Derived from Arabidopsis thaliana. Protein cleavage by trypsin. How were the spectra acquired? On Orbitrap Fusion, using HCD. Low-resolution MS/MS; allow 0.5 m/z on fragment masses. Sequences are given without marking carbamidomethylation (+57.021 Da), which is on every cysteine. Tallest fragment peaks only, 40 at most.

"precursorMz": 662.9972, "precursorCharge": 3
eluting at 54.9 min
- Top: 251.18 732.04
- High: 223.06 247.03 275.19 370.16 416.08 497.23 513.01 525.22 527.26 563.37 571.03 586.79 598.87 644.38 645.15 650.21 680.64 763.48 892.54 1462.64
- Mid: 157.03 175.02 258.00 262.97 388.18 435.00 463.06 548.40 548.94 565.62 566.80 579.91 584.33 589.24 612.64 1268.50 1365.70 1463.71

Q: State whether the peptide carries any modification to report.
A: The answer is no.

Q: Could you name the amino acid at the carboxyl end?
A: R (arginine).

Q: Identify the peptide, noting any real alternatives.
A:
#1 HLHHPPSSSDEISQFLR, near certain, 99%

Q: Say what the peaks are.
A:
175.02 y1
435.00 y3
563.37 y4
650.21 y5
763.48 y6
892.54 y7
1268.50 y11
1365.70 y12
1462.64 y13
732.04 y13++
579.91 y15+++
251.18 b2
388.18 b3
525.22 b4
262.97 b4++
548.40 b10++
612.64 b11++
157.03 y1-H2O
370.16 b3-H2O
223.06 a2
1463.71 y13 isotope

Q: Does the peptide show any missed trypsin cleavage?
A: No missed sites.